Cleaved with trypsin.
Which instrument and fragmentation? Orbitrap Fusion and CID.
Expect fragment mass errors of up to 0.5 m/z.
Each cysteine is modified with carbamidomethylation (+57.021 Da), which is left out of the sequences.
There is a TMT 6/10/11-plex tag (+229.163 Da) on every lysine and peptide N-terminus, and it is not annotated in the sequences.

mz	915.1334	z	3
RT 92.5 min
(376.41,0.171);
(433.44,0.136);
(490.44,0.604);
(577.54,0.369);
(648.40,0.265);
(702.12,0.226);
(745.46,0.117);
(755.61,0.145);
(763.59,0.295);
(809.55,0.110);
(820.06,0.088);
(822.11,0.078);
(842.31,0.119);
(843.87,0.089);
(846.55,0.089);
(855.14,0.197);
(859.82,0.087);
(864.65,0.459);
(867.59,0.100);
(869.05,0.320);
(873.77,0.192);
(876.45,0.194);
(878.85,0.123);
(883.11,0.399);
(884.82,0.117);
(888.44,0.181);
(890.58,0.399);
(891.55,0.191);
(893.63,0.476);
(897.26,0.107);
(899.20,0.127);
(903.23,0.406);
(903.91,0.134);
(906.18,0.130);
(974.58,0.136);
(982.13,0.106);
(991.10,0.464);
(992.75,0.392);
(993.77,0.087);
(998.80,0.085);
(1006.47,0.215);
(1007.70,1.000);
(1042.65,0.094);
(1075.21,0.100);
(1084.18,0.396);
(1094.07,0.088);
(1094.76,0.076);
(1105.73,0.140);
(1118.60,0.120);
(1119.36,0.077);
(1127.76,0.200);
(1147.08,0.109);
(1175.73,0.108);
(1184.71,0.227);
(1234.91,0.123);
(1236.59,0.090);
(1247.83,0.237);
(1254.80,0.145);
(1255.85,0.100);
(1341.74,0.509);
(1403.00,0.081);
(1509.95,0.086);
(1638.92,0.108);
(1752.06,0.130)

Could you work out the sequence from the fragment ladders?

The 3+ precursor at m/z 915.1334 corresponds to a neutral mass of 2742.378 Da.

y series (read from the C-terminus; start 19.018, water plus a proton):
y1 376.41: +357.39 = K(+229.16)
y2 433.44: +57.03 = G
y3 490.44: +57.00 = G
y4 577.54: +87.10 = S
y5 648.40: +70.86 = A
y6 763.59: +115.19 = D
y7 864.65: +101.06 = T
y8 992.75: +128.10 = Q
y9 1105.73: +112.98 = L/I
y10 1234.91: +129.18 = E
y12 1403.00: +168.09 = a gap (could be A + P, in either order)
From the end of the y ladder to the whole peptide (MH+): 1340.39 = a gap (residues unknown)

From the N-terminus, the b series, with one proton (1.007) as its origin:
b? 809.55: +808.54 = a gap (residues unknown)
b? 1007.70: +198.15 = a gap (could be P + T, or V + V, in either order)
b? 1094.76: +87.06 = S
b? 1254.80: +160.04 = C(+57.02)
b? 1341.74: +86.94 = S
b? 1509.95: +168.21 = a gap (could be A + P, in either order)
b? 1638.92: +128.97 = E
b? 1752.06: +113.14 = L/I

Sequence with mass gaps: {808.54}{198.15}SCS{168.21}ELQTDASGGK. L is written for L/I.

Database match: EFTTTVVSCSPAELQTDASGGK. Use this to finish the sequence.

- (+229.16)-EFTTT: calculated 808.417, observed 808.54
- VV: calculated 198.137, observed 198.15
- PA: calculated 168.090, observed 168.21
The whole peptide comes to 2742.379 Da, against 2742.378 measured.

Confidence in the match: 0.99
Fragment assignments: {"b7": 1007.70, "y3": 490.44, "b10": 1341.74, "b16++": 991.10, "y7": 864.65, "b6-H2O": 890.58, "b18++": 1084.18, "y8": 992.75, "y4": 577.54, "y15++": 869.05, "y6": 763.59, "y5": 648.40, "y12++": 702.12, "b19++": 1127.76, "b14++": 876.45, "b6-H2O isotope": 891.55, "y1": 376.41, "b9": 1254.80, "b12++": 755.61, "y9": 1105.73, "y8-H2O": 974.58, "y2": 433.44, "b14": 1752.06, "y10": 1234.91, "y13++ or y6-H2O": 745.46, "b5": 809.55, "b21-H2O++": 1175.73, "b13": 1638.92, "b16-H2O++": 982.13, "b9 isotope": 1255.85, "b14-H2O++": 867.59, "b18-H2O++": 1075.21, "y7-H2O": 846.55, "b13++": 820.06, "y8 isotope": 993.77, "b12": 1509.95, "y12": 1403.00, "b8": 1094.76}